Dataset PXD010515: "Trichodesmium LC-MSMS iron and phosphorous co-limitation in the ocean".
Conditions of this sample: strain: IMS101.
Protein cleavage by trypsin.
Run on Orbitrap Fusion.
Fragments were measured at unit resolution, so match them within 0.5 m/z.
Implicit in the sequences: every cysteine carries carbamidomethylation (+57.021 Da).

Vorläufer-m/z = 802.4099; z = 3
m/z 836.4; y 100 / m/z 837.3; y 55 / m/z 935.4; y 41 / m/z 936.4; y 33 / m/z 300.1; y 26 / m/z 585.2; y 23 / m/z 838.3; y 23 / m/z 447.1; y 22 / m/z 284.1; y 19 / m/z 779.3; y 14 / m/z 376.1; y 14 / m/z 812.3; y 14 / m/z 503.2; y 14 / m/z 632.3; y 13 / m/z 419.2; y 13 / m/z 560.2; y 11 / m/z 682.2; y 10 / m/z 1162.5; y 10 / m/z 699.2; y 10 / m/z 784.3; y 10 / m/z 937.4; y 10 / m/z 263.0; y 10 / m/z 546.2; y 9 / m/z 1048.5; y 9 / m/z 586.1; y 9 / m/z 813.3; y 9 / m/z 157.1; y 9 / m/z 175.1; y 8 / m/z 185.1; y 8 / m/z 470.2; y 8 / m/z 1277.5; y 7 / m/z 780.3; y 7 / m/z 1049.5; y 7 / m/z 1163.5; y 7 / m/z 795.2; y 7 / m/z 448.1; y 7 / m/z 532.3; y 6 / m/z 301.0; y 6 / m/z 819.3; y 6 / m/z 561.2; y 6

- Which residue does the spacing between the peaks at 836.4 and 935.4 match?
  The difference is 99.0, which corresponds to valine (V), residue mass 99.1.

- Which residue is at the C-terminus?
  R = arginine.

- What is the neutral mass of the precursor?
  M = (m/z − 1.00728) × 3 = 2404.208 Da.

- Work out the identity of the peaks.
  836.4 = y7, 837.3 = y7+i, 935.4 = y8, 300.1 = b3, 447.1 = b4, 779.3 = y6, 503.2 = y4, 632.3 = y5, 419.2 = a4 or y7(2+), 560.2 = b5, 1162.5 = y10, 1048.5 = y9, 157.1 = a2 or y1-18, 175.1 = y1, 185.1 = b2, 1277.5 = y11, 780.3 = y6+i, 1049.5 = y9+i, 1163.5 = y10+i, 795.2 = b8-18, 448.1 = b4+i, 532.3 = a5, 819.3 = y7-17

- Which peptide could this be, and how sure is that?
  * ALDFIVPGEWDNLVGFENTIR	99%

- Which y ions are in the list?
  y1, y4, y5, y6, y7, y8, y9, y10 and y11.

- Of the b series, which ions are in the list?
  b2, b3, b4 and b5.

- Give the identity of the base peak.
  m/z 836.4 = y7; the last 7 residues (GFENTIR), charge 1+.